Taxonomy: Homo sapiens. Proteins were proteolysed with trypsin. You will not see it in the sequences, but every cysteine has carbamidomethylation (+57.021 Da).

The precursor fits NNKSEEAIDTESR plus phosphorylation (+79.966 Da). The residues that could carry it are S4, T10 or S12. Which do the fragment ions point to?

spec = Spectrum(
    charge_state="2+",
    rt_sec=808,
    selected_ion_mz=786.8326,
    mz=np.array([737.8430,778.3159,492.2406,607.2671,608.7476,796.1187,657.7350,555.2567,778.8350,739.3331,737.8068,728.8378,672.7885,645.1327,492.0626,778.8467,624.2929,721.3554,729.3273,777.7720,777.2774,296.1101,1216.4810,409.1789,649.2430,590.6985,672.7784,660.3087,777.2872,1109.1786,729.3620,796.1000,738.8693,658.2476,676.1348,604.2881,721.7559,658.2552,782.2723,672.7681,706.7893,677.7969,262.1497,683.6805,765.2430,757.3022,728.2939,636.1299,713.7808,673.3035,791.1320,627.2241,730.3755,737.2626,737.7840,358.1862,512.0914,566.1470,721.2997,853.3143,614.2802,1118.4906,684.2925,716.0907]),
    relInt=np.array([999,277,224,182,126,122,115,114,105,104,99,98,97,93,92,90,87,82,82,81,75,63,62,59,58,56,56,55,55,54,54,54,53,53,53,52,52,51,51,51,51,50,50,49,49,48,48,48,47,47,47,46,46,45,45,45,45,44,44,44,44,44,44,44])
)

The modified site is S4, giving NNKS[+79.9663]EEAIDTESR. The signal assigned to y_4 at 492.2406, b_6 at 782.2723 and b_7 at 853.3143 is compatible with S4 and not with T10. y_2 at 262.1497, y_4 at 492.2406 and b_6 at 782.2723 can be explained by S4 but not by S12.

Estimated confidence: firm
Peak annotations: {"262.1497": "y_2", "492.2406": "y_4", "607.2671": "y_5", "1216.4810": "y_10", "608.7476": "y_10++", "672.7885": "y_11++", "782.2723": "b_6", "853.3143": "b_7", "1118.4906": "y_10-H3PO4", "721.2997": "y_12-NH3++", "555.2567": "b_5-H3PO4", "684.2925": "b_6-H3PO4", "765.2430": "b_6-NH3", "737.8430": "precursor-H3PO4++", "778.3159": "precursor-NH3++"}